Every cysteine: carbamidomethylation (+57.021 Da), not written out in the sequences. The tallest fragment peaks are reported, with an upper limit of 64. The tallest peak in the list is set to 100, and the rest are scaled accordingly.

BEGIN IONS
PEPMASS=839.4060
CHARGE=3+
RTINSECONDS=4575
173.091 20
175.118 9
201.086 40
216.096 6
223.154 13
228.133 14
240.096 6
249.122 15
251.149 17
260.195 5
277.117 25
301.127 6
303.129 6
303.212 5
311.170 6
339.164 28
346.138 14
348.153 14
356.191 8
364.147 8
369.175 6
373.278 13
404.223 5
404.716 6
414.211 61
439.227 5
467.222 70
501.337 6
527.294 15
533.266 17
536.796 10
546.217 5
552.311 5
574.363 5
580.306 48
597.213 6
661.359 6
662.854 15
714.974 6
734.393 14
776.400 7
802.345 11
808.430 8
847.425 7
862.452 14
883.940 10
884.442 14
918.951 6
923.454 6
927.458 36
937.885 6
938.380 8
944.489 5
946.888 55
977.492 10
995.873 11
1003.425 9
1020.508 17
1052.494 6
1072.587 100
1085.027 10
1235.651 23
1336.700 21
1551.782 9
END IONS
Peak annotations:
303.21	y2
574.36	y5
734.39	y6
862.45	y7
1072.59	y9
536.80	y9++
1235.65	y10
1336.70	y11
1551.78	y13
776.40	y13++
883.94	y16++
927.46	y17++
1020.51	y19++
1085.03	y20++
201.09	b2
348.15	b3
918.95	y17-NH3++
546.22	b5-H2O
173.09	a2
216.10	int SGA
303.13	int SSGA
346.14	int FES-H2O
364.15	int FES
884.44	y16++ 13C
Hits:
#1 AEFESVSSGASQTYPIQCSALRK (0.99)
Theoretical neutral mass: 2515.2013 Da
Intensity explained: 41%
Bonds covered: 13 of 22
Neutral mass: 2515.196 Da
Peptide ends: one end was not made by the enzyme

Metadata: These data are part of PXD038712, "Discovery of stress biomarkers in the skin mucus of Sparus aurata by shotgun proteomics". Sample organism: Sparus aurata. Recorded for this sample: material: skin mucus; treatment: hypoxia. The protease used was trypsin. These spectra were measured on Q Exactive.